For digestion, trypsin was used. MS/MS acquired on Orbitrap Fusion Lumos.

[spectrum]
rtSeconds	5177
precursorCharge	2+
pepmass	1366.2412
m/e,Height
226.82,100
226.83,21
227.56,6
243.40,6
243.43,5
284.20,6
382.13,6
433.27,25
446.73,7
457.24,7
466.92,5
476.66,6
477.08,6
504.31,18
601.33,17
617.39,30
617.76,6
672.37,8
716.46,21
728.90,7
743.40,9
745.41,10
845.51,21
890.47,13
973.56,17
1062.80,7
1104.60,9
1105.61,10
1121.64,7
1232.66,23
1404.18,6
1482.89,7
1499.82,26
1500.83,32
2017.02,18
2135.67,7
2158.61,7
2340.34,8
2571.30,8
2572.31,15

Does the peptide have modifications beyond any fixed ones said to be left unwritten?
Yes, as follows: a TMTpro tag on the N-terminus.

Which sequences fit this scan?
- (tmtpro)-QALVEQMQPGSAALIFAAPEVTR: 99%

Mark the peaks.
284.20 is int(ALV); 433.27 is b1; 504.31 is b2; 601.33 is y5; 617.39 is b3; 672.37 is y6; 716.46 is b4; 743.40 is y7; 845.51 is b5; 890.47 is y8; 973.56 is b6; 1104.60 is b7; 1232.66 is b8; 1499.82 is y15; 1500.83 is y15 M+1

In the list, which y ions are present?
y5, y6, y7, y8 and y15.

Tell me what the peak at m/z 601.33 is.
What appears at m/z 601.33 is y5, namely the last 5 residues (PEVTR), charge 1+.

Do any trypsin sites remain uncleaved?
None.